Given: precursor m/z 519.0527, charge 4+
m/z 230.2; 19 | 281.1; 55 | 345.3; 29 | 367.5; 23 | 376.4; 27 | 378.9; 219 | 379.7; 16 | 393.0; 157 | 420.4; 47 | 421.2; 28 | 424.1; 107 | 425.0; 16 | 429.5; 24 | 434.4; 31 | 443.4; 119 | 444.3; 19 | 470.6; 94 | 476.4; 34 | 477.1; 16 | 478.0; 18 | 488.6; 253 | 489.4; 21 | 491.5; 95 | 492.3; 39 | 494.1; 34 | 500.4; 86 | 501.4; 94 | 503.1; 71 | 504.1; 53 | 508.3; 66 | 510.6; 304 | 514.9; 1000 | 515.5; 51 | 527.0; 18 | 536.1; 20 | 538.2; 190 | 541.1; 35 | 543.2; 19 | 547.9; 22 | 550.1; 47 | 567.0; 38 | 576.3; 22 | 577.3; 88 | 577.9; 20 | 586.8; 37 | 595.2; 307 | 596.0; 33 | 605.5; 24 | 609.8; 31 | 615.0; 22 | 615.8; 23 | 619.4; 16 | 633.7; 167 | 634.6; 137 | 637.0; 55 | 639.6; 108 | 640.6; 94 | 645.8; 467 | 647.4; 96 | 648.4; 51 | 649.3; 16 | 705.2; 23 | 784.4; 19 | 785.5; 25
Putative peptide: [+229.1629]-WC[+57.0215]AHTNVELK[+229.1629]K[+229.1629] (very high, 99%)
Modifications: a TMT 6/10/11-plex tag on the N-terminus, carbamidomethylation on C2, a TMT 6/10/11-plex tag on K10 and a TMT 6/10/11-plex tag on K11; Monoisotopic mass: 2072.1810 Da; Precursor mass error: +0.4 ppm; Intensity explained: 54%; From protein: DNA-dependent protein kinase catalytic subunit (PRKDC, P78527); Position in protein: 300-310; Taxon: Homo sapiens; Observed mass: 2072.182 Da; Order taken from the database: W1-C2, L9-K10
What each peak is:
376.4: y1
424.1: y3 2+
488.6: y4 2+
538.2: y5 2+
595.2: y6 2+
645.8: y7 2+
576.3: b2
647.4: b3
393.0: b4 2+
443.4: b5 2+
500.4: b6 2+
491.5: b6-H2O 2+
514.9: precursor-H2O 4+
648.4: b3 13C

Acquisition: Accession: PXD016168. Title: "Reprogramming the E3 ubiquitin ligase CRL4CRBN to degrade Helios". Organism(s): Homo sapiens. Sample details: run type: fraction series; strain: Jurkat; material: cells; health: T-cell acute lymphoblastic leukemia cell line; time: 4 hours; tmt channels: vehicle (DMSO) x3, ALV1 1 µM, ALV2 1 µM; fraction: 12. Cleaved with trypsin. Acquired on Orbitrap Fusion Lumos with CID. Fragments were measured at unit resolution, so match them within 0.5 m/z.